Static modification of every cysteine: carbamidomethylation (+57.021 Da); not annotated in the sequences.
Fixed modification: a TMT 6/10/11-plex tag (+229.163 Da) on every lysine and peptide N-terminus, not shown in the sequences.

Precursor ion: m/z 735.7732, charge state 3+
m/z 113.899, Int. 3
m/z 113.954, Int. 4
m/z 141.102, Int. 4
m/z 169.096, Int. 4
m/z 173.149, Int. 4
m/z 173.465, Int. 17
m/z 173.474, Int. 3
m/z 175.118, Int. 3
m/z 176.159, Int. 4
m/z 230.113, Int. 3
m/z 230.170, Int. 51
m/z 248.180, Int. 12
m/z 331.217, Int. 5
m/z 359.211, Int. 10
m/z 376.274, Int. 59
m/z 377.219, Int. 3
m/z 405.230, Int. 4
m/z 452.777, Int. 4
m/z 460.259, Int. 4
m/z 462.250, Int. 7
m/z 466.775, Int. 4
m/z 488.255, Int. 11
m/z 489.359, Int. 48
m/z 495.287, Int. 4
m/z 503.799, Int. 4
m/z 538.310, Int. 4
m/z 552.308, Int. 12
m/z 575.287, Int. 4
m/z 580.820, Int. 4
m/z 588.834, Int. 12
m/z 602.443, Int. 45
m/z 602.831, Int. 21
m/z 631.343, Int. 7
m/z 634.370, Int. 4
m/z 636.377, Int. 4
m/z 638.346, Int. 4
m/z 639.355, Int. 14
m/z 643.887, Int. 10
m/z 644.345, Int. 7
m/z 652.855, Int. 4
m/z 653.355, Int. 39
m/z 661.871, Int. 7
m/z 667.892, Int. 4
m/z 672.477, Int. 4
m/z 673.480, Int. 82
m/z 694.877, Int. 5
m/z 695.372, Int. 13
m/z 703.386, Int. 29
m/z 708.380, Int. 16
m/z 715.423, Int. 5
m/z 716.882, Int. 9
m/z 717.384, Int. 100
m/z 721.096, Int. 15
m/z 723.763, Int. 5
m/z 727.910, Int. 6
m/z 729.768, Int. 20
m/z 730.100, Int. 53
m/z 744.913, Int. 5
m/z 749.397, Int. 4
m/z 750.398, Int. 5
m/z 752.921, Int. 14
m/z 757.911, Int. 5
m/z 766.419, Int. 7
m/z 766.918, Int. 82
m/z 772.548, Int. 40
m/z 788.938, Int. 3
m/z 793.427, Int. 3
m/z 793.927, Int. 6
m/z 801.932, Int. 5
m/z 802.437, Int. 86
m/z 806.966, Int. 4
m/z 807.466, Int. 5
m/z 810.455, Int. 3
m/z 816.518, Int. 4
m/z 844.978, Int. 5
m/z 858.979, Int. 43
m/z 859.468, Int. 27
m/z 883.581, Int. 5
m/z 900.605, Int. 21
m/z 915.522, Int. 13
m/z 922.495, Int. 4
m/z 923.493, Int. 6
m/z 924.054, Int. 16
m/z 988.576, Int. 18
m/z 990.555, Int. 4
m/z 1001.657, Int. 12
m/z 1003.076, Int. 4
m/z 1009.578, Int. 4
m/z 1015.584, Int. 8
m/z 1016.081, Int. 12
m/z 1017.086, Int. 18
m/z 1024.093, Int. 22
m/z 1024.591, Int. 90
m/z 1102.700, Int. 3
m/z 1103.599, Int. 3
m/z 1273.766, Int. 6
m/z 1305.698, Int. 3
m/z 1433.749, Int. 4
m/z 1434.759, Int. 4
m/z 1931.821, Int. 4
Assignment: EESKGNTTQVALIK (secure)
PTMs: only the fixed ones
Formula: C88[13C]12H172N21[15N]3O30
Backbone bonds with an ion: 13 of 13
Precursor neutral mass: 2204.298 Da
Stretches of unproven order: none
Explained peaks:
376.274 y1 +K
489.359 y2 +I
602.443 y3 +L
673.480 y4 +A
772.548 y5 +V
900.605 y6 +Q
1001.657 y7 +T
1102.700 y8 +T
1273.766 y10 +GN
924.054 y13 2+ +ESK
359.211 b1 +E
488.255 b2 +E
575.287 b3 +S
466.775 b4 2+ +K
495.287 b5 2+ +G
1103.599 b6 +N
552.308 b6 2+
602.831 b7 2+ +T
1305.698 b8 +T
653.355 b8 2+
1433.749 b9 +Q
717.384 b9 2+
766.918 b10 2+ +V
802.437 b11 2+ +A
858.979 b12 2+ +L
915.522 b13 2+ +I
883.581 y6-NH3
644.345 b8-H2O 2+
708.380 b9-H2O 2+
757.911 b10-H2O 2+
793.427 b11-H2O 2+
793.927 b11-NH3 2+
331.217 a1
460.259 a2
729.768 prec-H2O 3+
730.100 prec-NH3 3+
230.113 TQ internal
230.170 tag ion
1434.759 b9 13C

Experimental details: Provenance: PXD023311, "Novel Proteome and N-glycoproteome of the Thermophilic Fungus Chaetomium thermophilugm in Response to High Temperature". Sampled organism(s): Thermochaetoides thermophila. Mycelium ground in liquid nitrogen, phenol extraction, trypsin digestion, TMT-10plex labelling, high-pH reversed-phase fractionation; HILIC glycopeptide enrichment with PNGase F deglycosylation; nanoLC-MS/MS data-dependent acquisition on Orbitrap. The proteins had been digested by trypsin. MS2 spectra: HCD, acquired on Q Exactive Plus.